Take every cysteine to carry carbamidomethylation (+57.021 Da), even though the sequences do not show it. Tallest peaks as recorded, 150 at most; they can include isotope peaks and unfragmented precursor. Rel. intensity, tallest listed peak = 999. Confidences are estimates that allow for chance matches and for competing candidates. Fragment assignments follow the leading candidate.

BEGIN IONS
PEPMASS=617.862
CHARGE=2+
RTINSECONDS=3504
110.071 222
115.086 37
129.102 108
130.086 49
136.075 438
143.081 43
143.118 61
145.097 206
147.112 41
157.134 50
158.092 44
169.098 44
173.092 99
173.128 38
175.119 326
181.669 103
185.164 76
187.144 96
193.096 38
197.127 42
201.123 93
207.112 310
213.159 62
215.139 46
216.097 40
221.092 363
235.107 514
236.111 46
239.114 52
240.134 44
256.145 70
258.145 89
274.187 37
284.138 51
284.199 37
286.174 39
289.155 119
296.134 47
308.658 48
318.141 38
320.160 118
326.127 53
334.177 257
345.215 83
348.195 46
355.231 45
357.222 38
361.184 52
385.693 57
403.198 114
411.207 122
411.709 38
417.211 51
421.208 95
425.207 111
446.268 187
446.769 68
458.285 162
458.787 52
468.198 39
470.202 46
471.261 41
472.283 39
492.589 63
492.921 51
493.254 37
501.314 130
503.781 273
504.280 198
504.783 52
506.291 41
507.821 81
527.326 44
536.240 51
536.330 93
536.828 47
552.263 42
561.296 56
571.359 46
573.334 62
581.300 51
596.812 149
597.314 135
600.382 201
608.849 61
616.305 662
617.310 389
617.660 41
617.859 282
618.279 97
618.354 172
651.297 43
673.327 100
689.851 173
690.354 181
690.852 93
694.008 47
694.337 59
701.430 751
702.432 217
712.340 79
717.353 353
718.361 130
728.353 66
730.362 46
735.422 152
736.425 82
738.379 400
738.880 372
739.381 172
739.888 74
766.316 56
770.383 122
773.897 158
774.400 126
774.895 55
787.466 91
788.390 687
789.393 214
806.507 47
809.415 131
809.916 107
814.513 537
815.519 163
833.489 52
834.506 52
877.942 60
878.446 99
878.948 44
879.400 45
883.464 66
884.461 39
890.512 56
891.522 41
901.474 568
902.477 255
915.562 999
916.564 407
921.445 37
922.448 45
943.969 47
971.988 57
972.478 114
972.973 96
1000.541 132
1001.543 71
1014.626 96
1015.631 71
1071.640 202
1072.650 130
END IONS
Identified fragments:
y1 +K: 147.112
y3 +PT: 345.215
y4 +R: 501.314
y5 +V: 600.382
y6 +T: 701.430
y7 +L: 814.513
y8 +T: 915.562
y8 2+: 458.285
y9 +V: 1014.626
y9 2+: 507.821
y10 2+ +G: 536.330
b2 +YG: 221.092
b3 +V: 320.160
b4 +T: 421.208
b8: 890.512
y1-H2O: 129.102
y1-NH3: 130.086
y10-H2O 2+: 527.326
b4-H2O: 403.198
a2: 193.096
prec 2+: 617.859
internal-GVT-H2O: 240.134
internal-GVT: 258.145
internal-TVR: 357.222
immonium Y: 136.075
y8 2+ 13C: 458.787
y10 2+ 13C: 536.828
prec 2+ 13C: 618.354
y6 13C: 702.432
y7 13C: 815.519
b8 13C: 891.522
y8 13C: 916.564
y9 13C: 1015.631
Top hit: YGVTLTVRPTK
Posterior probability: 99%
Other contenders: none found
Modifications: none | Calculated mass: 1233.7081 Da | Share of listed intensity explained: 31% | Cleavages seen: 9 of 10 | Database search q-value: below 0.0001 | Protein match: Uncharacterized protein Rv1546 (Rv1546, P9WLU7)
Likely co-fragmented peptide: YAVLATPSAADR (2+), giving y1 175.119, b2 235.107, b3 334.177, y3 361.184, y6 616.305, y7 717.353, y8 788.390, y9 901.474, y10 1000.541

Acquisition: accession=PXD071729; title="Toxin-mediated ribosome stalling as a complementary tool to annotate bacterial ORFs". Taxon: Mycobacterium tuberculosis H37Rv. The protease used was trypsin. Acquired on Orbitrap Eclipse.